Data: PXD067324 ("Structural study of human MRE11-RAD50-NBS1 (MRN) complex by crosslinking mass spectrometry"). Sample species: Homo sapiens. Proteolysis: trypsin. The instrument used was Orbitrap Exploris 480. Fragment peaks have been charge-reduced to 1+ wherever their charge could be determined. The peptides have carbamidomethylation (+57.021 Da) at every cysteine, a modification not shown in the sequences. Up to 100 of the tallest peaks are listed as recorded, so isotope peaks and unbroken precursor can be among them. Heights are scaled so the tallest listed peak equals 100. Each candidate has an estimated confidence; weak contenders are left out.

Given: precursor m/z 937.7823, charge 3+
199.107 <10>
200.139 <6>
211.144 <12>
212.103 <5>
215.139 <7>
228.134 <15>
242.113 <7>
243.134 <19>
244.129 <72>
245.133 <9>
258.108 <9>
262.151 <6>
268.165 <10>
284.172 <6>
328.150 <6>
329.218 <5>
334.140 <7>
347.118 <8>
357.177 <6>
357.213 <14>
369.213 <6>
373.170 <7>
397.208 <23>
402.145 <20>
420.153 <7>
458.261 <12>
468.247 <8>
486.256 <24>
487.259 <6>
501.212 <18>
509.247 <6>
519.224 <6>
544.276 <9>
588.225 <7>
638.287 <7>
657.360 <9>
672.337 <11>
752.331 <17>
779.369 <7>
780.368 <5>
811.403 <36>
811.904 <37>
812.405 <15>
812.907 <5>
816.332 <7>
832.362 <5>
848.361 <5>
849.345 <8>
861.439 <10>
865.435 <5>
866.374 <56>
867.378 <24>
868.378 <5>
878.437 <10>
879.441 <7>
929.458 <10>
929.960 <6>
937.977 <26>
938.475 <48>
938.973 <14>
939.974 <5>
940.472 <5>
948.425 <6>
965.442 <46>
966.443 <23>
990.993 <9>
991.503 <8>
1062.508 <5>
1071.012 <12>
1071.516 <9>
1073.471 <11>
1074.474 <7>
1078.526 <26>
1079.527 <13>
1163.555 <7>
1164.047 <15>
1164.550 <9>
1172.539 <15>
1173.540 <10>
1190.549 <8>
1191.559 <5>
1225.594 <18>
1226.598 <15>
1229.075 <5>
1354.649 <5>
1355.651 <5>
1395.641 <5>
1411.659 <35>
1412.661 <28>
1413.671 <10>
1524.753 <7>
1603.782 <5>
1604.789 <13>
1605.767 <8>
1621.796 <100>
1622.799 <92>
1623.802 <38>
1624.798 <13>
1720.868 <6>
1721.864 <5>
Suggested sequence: SGVLEWCTGTVPIGEFLVNNED[-18.0106]GAHK
How sure: moderate
Other candidates: none close
Measured neutral mass: 2810.325 Da
Peaks accounted for: {"284.172": "y2 +HK", "509.247": "y5 +D[-18.0106]GA", "638.287": "y6 +E", "752.331": "y7 +N", "866.374": "y8 +N", "965.442": "y9 +V", "1078.526": "y10 +L", "1225.594": "y11 +F", "1354.649": "y12 +E", "1411.659": "y13 +G", "1524.753": "y14 +I", "1621.796": "y15 +P", "811.403": "y15++", "1720.868": "y16 +V", "1163.555": "y21++", "244.129": "b3 +SGV", "357.213": "b4 +L", "486.256": "b5 +E", "672.337": "b6 +W", "832.362": "b7 +C", "1190.549": "b11", "848.361": "y8-H2O", "849.345": "y8-NH3", "948.425": "y9-NH3", "1603.782": "y15-H2O", "468.247": "b5-H2O", "1073.471": "b10-H2O", "1172.539": "b11-H2O", "329.218": "a4", "458.261": "a5", "211.144": "internal PI", "215.139": "internal LE-CO", "243.134": "internal LE", "268.165": "internal PIG", "334.140": "internal GEF", "347.118": "internal WC", "397.208": "internal PIGE", "420.153": "internal CTGT", "544.276": "internal PIGEF", "657.360": "internal PIGEFL", "245.133": "b3 isotope", "487.259": "b5 isotope", "811.904": "y15++ isotope", "812.405": "y15++ 2nd isotope", "812.907": "y15++ 3rd isotope", "867.378": "y8 isotope", "868.378": "y8 2nd isotope", "966.443": "y9 isotope", "1074.474": "b10-H2O isotope", "1079.527": "y10 isotope", "1164.047": "y21++ isotope", "1164.550": "y21++ 2nd isotope", "1173.540": "b11-H2O isotope", "1191.559": "b11 isotope", "1226.598": "y11 isotope", "1355.651": "y12 isotope", "1412.661": "y13 isotope", "1413.671": "y13 2nd isotope", "1622.799": "y15 isotope", "1623.802": "y15 2nd isotope", "1624.798": "y15 3rd isotope", "1721.864": "y16 isotope"}